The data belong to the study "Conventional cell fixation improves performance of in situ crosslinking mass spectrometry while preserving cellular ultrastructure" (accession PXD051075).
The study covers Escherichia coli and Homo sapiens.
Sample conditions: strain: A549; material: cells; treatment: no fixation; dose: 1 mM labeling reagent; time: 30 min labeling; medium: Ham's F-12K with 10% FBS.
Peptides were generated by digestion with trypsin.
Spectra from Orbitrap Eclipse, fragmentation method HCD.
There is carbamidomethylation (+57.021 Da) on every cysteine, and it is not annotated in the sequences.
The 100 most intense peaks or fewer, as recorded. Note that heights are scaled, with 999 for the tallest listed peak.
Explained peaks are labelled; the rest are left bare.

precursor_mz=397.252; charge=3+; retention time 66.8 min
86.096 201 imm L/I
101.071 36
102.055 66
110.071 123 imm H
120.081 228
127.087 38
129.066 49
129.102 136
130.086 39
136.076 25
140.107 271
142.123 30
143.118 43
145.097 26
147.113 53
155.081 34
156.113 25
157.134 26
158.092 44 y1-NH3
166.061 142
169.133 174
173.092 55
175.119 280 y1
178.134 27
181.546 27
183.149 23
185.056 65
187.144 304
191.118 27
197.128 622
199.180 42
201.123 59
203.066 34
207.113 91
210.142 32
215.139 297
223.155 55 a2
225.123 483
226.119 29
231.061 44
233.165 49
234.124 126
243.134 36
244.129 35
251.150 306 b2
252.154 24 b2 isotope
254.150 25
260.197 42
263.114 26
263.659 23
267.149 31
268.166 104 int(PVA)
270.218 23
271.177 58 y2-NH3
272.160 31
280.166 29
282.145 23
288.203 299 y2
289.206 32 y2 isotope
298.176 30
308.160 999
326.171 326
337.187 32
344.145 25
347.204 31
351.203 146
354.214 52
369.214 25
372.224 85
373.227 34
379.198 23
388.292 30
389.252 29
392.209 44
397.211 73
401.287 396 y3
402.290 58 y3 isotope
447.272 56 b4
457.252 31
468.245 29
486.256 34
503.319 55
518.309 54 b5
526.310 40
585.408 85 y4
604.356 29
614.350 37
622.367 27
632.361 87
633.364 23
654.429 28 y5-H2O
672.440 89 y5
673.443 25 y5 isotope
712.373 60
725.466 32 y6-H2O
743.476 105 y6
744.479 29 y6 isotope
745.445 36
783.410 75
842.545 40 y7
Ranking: {"IHPVASK[Propionyl]LLR": "90%"}
Modified residues: propionylation on K7
Chemical formula: C55H96N16O13
Bonds covered: 8 of 9
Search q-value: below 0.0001
Protein match: Uridine 5'-monophosphate synthase (UMPS, P11172)
Protein positions: 236-245
Protein's organism: Homo sapiens